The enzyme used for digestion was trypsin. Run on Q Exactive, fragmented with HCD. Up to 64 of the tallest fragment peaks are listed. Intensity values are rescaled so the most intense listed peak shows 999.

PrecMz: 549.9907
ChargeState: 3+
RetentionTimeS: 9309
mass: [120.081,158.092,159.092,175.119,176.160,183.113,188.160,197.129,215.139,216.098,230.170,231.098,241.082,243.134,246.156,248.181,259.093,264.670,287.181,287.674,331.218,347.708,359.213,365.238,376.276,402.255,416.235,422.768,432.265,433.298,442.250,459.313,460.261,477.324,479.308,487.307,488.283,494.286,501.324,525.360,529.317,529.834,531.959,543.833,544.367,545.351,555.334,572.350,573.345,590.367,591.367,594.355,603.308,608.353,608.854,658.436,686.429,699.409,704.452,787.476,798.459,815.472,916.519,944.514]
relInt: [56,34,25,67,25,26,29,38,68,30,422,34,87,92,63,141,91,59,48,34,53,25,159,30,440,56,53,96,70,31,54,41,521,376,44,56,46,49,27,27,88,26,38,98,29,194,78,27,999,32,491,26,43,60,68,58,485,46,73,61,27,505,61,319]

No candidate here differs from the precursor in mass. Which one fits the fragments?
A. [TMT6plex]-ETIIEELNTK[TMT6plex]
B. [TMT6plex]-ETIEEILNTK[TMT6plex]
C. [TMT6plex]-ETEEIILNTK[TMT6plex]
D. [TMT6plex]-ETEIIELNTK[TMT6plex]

Option A: [TMT6plex]-ETIIEELNTK[TMT6plex]. The counts of b and y ions that match are 10 for A, 8 for B, 7 for C and 8 for D.

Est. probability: 99%
Annotation: internal-TI-H2O = 197.129 | internal-TI = 215.139 | internal-NT = 216.098 | whole tag = 230.170 | internal-EE-CO = 231.098 | internal-EE-H2O = 241.082 | internal-IE = 243.134 | internal-EE = 259.093 | y3-H2O++ = 287.181 | y3-NH3++ = 287.674 | a1 = 331.218 | b1 = 359.213 | y1 = 376.276 | a2 = 432.265 | b2-H2O = 442.250 | y2-H2O = 459.313 | b2 = 460.261 | y2 = 477.324 | a3 = 545.351 | b3-H2O = 555.334 | b3 = 573.345 | y3 = 591.367 | a4 = 658.436 | b4 = 686.429 | y4 = 704.452 | a5 = 787.476 | b5 = 815.472 | a6 = 916.519 | b6 = 944.514